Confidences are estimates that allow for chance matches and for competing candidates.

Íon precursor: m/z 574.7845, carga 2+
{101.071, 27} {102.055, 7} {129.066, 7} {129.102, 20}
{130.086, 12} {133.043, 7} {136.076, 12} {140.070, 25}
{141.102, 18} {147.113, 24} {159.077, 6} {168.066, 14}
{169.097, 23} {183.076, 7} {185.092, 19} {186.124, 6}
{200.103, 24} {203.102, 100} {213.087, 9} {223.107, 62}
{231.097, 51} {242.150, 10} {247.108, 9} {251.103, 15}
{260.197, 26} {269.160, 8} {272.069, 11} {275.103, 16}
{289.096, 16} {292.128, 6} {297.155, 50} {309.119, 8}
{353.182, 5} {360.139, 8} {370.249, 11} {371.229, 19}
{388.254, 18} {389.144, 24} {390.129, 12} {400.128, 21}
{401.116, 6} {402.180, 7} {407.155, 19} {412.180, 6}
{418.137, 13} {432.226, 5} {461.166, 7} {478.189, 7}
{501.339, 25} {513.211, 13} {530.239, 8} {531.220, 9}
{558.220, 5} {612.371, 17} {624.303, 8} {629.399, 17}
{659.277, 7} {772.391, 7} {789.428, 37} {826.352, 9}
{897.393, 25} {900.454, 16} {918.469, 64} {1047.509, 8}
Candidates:
* TEEC[Carbamidomethyl]QLQLK, probability 99%
Modified residues: carbamidomethylation on C4 | Calculated mass: 1147.5543 Da | Matched intensity: 53% | Cleavages seen: 8 of 8 | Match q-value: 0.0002 | Order not fixed by the main ion series: none
Explained peaks:
147.11,y1
260.20,y2
388.25,y3
501.34,y4
629.40,y5
789.43,y6
918.47,y7
1047.51,y8
231.10,b2
360.14,b3
129.10,y1-H2O
130.09,y1-NH3
371.23,y3-NH3
612.37,y5-NH3
900.45,y7-H2O
213.09,b2-H2O
203.10,a2
242.15,int QL
289.10,int C[Carbamidomethyl]Q
400.13,int EC[Carbamidomethyl]Q-H2O
402.18,int C[Carbamidomethyl]QL
418.14,int EC[Carbamidomethyl]Q
530.24,int C[Carbamidomethyl]QLQ
531.22,int EC[Carbamidomethyl]QL
101.07,immonium Q
102.06,immonium E
133.04,immonium C(cam)

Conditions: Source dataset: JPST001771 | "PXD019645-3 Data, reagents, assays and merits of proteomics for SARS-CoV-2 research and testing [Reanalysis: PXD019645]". The sample: material: cells. Digestion was done with trypsin. Instrument used: Orbitrap Fusion Lumos.